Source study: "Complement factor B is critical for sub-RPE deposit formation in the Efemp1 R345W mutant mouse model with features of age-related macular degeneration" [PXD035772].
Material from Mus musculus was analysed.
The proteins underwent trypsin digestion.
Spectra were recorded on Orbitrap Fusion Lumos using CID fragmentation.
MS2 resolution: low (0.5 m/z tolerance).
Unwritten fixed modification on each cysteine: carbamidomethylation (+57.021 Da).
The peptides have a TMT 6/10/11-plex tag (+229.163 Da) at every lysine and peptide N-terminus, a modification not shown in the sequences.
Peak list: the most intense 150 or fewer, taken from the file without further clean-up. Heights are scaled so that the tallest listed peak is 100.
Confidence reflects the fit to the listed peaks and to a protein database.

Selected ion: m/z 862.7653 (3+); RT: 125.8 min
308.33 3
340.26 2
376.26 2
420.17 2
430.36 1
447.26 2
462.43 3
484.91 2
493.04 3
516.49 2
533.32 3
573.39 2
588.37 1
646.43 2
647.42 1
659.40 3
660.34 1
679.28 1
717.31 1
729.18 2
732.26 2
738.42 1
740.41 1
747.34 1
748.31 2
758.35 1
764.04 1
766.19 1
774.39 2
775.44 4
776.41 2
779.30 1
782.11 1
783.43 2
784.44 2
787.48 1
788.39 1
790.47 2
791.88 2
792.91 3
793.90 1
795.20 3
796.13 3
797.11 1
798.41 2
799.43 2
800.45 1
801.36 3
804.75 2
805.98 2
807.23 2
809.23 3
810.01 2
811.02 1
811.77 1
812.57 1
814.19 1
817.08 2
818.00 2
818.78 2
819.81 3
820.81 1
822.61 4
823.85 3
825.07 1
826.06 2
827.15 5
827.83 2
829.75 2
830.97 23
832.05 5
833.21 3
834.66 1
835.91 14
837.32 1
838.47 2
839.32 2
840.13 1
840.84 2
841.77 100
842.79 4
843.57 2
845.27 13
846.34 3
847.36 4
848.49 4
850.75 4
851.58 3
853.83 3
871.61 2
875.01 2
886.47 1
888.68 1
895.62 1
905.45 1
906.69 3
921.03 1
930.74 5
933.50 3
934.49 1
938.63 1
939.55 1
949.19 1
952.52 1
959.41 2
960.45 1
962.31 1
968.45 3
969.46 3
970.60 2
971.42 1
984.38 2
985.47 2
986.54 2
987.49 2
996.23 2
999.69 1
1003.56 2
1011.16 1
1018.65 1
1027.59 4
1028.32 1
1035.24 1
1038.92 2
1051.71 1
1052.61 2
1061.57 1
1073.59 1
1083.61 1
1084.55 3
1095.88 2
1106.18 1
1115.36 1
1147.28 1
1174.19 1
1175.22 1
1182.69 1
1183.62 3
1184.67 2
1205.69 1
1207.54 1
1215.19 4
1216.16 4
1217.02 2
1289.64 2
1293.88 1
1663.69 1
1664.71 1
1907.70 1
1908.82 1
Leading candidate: W[Trp->Kynurenin]LLEGTPSSASEGDEDM[Oxidation]RK
Est. probability: 40%
Measured neutral mass: 2585.274 Da
What each peak is:
- b(1), 420.17
- y(5)(2+), 462.43
- b(2), 533.32
- b(4), 775.44
- y(15)(2+), 906.69
- b(6), 933.50
- b(6) iso1, 934.49
- y(17)(2+), 1027.59